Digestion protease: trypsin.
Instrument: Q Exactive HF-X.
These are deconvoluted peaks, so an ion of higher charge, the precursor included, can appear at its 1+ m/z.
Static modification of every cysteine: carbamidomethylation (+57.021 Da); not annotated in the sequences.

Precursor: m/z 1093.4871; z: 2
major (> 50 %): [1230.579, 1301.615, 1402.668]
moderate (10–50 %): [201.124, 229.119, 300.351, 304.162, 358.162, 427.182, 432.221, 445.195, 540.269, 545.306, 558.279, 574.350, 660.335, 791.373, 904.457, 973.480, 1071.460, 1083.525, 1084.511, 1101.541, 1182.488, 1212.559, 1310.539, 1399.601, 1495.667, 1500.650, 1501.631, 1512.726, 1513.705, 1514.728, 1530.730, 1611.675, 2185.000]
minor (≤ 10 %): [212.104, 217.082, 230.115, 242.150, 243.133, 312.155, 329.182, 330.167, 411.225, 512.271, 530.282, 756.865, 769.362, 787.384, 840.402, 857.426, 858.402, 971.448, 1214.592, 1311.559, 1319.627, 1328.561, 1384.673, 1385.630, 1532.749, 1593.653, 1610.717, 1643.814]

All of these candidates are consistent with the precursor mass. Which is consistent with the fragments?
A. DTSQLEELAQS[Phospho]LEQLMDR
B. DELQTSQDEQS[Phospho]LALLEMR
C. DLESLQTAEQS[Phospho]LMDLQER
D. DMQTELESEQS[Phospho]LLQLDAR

C
b and y ions that find a matching peak: 4 for A, 2 for B, 15 for C and 1 for D.

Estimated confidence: 0.99
What each peak is:
a2 201.124
internal QT-H2O 212.104
internal ES 217.082
b2 229.119
internal QT 230.115
internal LQ 242.150
internal LE 243.133
y2 304.162
internal SLQ 329.182
a3 330.167
b3 358.162
b4-H2O 427.182
y3 432.221
b4 445.195
a5 530.282
b5-H2O 540.269
y4 545.306
b5 558.279
y5 660.335
b7 787.384
y6 791.373
y7 904.457
y8-H3PO4 973.480
y8 1071.460
y9-H3PO4 1101.541
y9-NH3 1182.488
y10-H3PO4 1230.579
y11-H3PO4 1301.615
y10-H2O 1310.539
y10 1328.561
y11 1399.601
y12-H3PO4 1402.668
y12 1500.650
y13-H3PO4 1530.730
y13-NH3 1611.675
y14-H3PO4 1643.814